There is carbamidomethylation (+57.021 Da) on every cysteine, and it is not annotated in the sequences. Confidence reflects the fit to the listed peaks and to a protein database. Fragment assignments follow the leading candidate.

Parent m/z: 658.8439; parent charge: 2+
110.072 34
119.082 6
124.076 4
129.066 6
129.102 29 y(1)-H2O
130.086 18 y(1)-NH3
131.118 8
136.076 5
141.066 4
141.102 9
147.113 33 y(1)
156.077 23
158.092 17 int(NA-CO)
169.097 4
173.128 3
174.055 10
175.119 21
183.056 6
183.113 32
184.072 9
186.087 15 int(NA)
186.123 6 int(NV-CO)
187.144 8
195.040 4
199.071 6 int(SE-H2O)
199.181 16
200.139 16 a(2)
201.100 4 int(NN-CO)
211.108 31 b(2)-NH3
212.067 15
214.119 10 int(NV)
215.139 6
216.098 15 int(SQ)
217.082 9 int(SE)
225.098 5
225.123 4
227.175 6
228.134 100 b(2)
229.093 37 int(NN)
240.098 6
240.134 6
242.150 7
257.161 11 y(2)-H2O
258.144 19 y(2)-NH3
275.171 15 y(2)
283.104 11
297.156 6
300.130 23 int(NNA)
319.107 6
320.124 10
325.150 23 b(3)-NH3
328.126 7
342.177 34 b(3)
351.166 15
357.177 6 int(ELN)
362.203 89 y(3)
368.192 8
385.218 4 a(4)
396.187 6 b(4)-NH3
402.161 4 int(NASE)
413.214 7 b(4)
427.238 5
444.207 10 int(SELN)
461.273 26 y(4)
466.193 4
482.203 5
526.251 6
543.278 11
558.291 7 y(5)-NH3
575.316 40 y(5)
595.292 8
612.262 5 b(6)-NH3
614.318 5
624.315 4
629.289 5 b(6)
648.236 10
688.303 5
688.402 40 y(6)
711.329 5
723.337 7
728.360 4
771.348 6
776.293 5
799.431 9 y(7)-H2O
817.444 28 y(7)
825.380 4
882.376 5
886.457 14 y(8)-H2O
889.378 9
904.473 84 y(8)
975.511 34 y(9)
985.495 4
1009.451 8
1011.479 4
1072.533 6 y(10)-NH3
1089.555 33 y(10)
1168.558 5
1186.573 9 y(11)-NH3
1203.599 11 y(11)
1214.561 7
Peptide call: INNASELNVSQK (0.99)
Chemical formula: C54H93N17O21
Precursor mass error: +0.0 ppm
Intensity explained: 67%
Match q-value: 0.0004
Neutral mass: 1315.673 Da
Order not shown by the fragments: none

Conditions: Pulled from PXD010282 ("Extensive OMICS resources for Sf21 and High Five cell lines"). Species listed for the study: Spodoptera frugiperda and Trichoplusia ni. Sample details: strain: Sf21; material: cells; extract: tryptic peptides, high pH reversed-phase prefractionated; method: MaxQuant Andromeda peak list, HCD FTMS. The digestion used trypsin. Peaks come from MaxQuant's processed lists, in which most multiply charged fragments are given as 1+.